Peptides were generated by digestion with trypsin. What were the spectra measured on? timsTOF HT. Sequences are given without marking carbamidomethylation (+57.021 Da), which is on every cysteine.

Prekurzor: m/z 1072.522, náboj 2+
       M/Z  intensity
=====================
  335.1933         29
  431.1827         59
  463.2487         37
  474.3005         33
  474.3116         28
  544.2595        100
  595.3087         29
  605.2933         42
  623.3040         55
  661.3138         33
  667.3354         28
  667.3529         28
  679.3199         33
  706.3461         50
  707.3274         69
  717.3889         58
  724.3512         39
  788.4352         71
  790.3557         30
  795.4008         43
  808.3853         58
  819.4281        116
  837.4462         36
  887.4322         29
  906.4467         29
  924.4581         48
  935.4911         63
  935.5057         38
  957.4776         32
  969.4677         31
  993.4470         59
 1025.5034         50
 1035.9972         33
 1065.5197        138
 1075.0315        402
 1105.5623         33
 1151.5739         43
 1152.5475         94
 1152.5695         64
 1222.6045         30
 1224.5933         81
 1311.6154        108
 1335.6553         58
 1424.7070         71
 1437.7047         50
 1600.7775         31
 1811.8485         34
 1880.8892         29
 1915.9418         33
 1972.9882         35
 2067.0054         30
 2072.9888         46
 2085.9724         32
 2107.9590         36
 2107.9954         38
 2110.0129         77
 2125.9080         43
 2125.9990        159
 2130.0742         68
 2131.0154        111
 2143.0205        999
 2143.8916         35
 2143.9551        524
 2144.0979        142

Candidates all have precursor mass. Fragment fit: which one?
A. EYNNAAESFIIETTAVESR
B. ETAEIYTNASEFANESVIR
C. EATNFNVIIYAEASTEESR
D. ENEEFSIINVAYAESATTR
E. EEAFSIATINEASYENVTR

Choice B (ETAEIYTNASEFANESVIR).

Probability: 0.98
Annotation:
431.1827,b4
474.3005,y4
544.2595,b5
707.3274,b6
717.3889,y6
788.4352,y7
790.3557,b7-H2O
808.3853,b7
935.4911,y8
957.4776,y17++
993.4470,b9
1151.5739,y10
1222.6045,y11
1437.7047,y13
1600.7775,y14